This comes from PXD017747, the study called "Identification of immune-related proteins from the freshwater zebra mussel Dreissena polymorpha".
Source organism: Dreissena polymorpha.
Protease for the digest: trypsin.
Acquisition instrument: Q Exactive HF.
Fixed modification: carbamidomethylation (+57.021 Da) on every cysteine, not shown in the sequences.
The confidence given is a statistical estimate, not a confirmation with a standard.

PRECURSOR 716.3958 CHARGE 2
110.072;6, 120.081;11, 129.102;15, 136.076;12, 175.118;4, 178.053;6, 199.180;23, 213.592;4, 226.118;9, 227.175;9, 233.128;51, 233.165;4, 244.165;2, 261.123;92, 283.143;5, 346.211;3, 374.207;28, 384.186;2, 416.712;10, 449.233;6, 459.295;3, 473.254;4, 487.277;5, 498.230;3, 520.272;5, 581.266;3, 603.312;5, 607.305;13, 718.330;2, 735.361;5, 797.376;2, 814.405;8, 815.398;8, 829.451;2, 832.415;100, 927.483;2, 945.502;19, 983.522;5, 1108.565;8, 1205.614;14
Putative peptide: ILPYLPQSANTSK (confidence 0.99)
Modified residues: none
Elemental formula: C65H106N16O20
Monoisotopic mass: 1430.7769 Da
Explained intensity: 86%
Cleavages seen: 8 of 12
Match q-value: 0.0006
Protein: Reelin (DPMN_004902, A0A9D4RW06)
Residues: 672-684
Species: Dreissena polymorpha
Termini: one end was not made by the enzyme
Matched peaks:
129.10  y1-H2O
136.08  imm. Y
199.18  a2
226.12  int(PQ)
227.18  b2
233.13  int(PY-CO)
261.12  int(PY)
374.21  int(LPY)
384.19  int(PQSA)
416.71  y8++
449.23  y4
473.25  y9++
498.23  int(PQSAN)
520.27  y5
603.31  y11++
607.31  y6
718.33  y7-NH3
735.36  y7
814.41  y8-H2O
832.42  y8
927.48  y9-H2O
945.50  y9
1108.57  y10
1205.61  y11